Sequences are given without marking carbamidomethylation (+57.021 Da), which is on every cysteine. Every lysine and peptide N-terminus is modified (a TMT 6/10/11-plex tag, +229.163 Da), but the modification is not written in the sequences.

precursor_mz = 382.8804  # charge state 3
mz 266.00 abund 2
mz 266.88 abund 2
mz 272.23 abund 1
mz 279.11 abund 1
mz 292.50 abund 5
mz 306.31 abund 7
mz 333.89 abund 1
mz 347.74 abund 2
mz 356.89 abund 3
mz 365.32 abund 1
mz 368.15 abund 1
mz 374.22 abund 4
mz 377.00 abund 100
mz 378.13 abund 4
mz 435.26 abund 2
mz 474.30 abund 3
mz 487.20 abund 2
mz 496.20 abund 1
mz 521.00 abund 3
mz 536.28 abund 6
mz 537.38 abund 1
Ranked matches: {"FPHTYPR": "99%"}
Modified residues: only the fixed ones
Molecular formula: C52[13C]4H80N13[15N]O12
Calculated monoisotopic mass: 1145.6185 Da
Precursor mass error: +0.8 ppm
Matched intensity: 81%
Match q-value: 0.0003
Protein match: Platelet-derived growth factor C (PDGFC, Q9NRA1)
Residues: 63-69
Taxon: Homo sapiens
Order not fixed by the main ion series: F1-P2, Y5-R7
Peaks accounted for:
377.00,prec-H2O 3+
306.31,b3 2+
536.28,y4
356.89,b4 2+
474.30,b2
435.26,y3
347.74,b4-H2O 2+
537.38,y4 isotope

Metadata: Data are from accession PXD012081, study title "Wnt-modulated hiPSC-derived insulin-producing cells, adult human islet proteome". Taxon: Homo sapiens. Sample conditions: run type: fraction series; material: hiPSC-derived pancreatic endocrine cells and adult pancreatic islets (mixed in TMT pool); extract: basic pH reversed-phase peptide fraction. Enzyme used for proteolysis: trypsin. Which instrument and fragmentation? Orbitrap Fusion and CID. Fragment m/z values are accurate only to about 0.5.